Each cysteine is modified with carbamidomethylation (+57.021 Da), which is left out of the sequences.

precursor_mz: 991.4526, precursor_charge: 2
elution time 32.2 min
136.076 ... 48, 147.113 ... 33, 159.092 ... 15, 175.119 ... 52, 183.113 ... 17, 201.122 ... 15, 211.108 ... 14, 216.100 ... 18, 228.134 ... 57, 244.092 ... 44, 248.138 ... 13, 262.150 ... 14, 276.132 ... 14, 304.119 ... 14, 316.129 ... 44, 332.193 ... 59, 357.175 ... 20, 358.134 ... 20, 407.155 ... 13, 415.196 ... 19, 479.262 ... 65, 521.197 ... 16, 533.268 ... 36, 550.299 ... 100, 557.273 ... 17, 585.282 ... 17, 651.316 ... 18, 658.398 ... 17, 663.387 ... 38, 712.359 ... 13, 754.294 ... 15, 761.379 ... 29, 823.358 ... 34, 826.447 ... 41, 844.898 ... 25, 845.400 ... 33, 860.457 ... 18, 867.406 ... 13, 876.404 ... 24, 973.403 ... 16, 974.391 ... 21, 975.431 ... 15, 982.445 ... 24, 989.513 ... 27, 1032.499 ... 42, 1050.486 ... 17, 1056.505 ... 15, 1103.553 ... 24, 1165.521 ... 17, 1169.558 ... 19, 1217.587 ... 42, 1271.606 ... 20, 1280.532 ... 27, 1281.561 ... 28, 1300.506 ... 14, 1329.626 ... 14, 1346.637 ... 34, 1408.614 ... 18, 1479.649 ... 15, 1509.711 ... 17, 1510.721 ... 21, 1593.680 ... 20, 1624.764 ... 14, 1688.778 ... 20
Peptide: QFLNAQDDNIGDEEAFR (90%)
Elemental formula: C84H124N24O32 | Theoretical neutral mass: 1980.8813 Da | Precursor error: +4.7 ppm | Backbone bonds with an ion: 10 of 16 | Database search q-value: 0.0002
Assigned peaks: 175.12 y1, 248.14 a2, 276.13 b2, 557.27 b5-NH3, 651.32 y5, 823.36 y7, 982.45 precursor-H2O++, 1050.49 y9, 1165.52 y10, 1280.53 y11, 1408.61 y12, 1479.65 y13, 1593.68 y14, 1688.78 y15-H2O

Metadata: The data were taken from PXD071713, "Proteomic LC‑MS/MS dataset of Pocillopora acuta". The sample material stems from Pocillopora acuta. The sample: material: whole larvae (pool of 10); time: stage 4 settler. The peptides result from digestion with trypsin. Run on Q Exactive HF, fragmented with HCD.